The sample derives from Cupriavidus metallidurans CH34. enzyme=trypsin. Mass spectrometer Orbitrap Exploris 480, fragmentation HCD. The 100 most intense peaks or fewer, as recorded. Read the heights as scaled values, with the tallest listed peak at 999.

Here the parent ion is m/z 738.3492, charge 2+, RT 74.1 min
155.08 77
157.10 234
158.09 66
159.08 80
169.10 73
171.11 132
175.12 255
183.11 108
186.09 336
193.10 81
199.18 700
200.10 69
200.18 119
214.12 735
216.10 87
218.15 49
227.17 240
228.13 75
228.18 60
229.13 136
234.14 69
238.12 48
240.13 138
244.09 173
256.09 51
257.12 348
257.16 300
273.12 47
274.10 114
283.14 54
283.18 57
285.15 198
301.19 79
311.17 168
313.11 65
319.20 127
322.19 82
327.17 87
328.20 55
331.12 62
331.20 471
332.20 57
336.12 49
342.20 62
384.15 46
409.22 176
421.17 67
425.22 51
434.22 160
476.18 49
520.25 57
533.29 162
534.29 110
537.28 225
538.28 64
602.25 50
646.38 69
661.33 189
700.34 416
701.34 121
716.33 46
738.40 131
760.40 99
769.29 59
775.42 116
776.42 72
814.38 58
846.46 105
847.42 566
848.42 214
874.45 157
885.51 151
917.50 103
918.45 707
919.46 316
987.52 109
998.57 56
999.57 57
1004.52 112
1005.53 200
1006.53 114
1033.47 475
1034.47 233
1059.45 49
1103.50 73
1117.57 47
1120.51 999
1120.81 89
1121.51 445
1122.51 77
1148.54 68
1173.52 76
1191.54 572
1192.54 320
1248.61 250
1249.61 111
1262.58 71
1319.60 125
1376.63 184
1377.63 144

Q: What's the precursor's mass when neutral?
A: 1474.684 Da [(m/z − 1.00728) × 2].

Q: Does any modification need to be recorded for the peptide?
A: Nope.

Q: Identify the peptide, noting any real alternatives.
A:
  VGGAASDAFYQSFR [0.99]

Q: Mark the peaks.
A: 157.10 [b(2)], 158.09 [y(1)-NH3], 159.08 [int(AS)], 175.12 [y(1)], 186.09 [int(GGA)], 200.10 [int(GAA)], 214.12 [b(3)], 216.10 [int(QS)], 256.09 [int(ASD-H2O)], 257.12 [int(GGAA)], 257.16 [a(4)], 274.10 [int(ASD)], 285.15 [b(4)], 322.19 [y(2)], 409.22 [y(3)], 421.17 [int(SDAF)], 520.25 [y(4)-NH3], 537.28 [y(4)], 538.28 [y(4) 13C], 700.34 [y(5)], 701.34 [y(5) 13C], 847.42 [y(6)], 848.42 [y(6) 13C], 918.45 [y(7)], 919.46 [y(7) 13C], 1033.47 [y(8)], 1034.47 [y(8) 13C], 1120.51 [y(9)], 1121.51 [y(9) 13C], 1122.51 [y(9) 13C2], 1173.52 [y(10)-H2O], 1191.54 [y(10)], 1192.54 [y(10) 13C], 1262.58 [y(11)], 1319.60 [y(12)], 1376.63 [y(13)], 1377.63 [y(13) 13C]